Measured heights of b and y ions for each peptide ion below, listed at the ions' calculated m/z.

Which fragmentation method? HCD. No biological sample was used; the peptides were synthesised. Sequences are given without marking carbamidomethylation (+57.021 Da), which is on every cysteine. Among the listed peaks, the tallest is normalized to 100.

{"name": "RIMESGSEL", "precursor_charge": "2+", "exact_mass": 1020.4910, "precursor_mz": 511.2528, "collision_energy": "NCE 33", "peakList": {"890.404": [100, "b8"], "132.102": [69, "y1"], "761.361": [69, "b7"], "674.329": [60, "b6"], "530.276": [39, "b4"], "617.308": [19, "b5"], "401.233": [17, "b3"], "261.145": [6, "y2"], "270.192": [5, "b2"], "309.157": [2, "b5++"], "348.177": [2, "y3"], "381.184": [2, "b7++"]}}

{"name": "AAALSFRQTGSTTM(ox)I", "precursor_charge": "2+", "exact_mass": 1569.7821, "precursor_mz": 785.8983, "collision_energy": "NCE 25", "peakList": {"279.137": [100, "y2"], "1292.659": [51, "b13"], "214.119": [50, "b3"], "1191.612": [49, "b12"], "380.185": [48, "y3"], "946.510": [46, "b9"], "1244.594": [41, "y11"], "1090.564": [33, "b11"], "1003.532": [32, "b10"], "845.463": [21, "b8"], "327.203": [18, "b4"], "720.351": [17, "b14++"], "1157.562": [17, "y10"], "625.286": [16, "y6"], "679.343": [15, "y12++"], "717.404": [15, "b7"], "481.233": [14, "y4"], "1010.494": [13, "y9"], "143.081": [11, "b2"], "726.334": [11, "y7"], "414.235": [9, "b5"], "568.265": [8, "y5"], "646.833": [8, "b13++"], "714.861": [7, "y13++"], "545.786": [6, "b11++"], "561.303": [5, "b6"], "1357.678": [5, "y12"], "622.801": [4, "y11++"], "854.392": [4, "y8"], "1439.695": [4, "b14"], "596.309": [3, "b12++"], "750.380": [2, "y14++"], "579.285": [1, "y10++"]}}

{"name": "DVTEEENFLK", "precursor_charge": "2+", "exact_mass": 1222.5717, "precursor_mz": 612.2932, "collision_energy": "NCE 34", "peakList": {"1009.484": [100, "y8"], "779.393": [84, "y6"], "215.103": [61, "b2"], "147.113": [52, "y1"], "908.436": [45, "y7"], "650.351": [35, "y5"], "260.197": [26, "y2"], "521.308": [26, "y4"], "407.265": [19, "y3"], "316.150": [13, "b3"]}}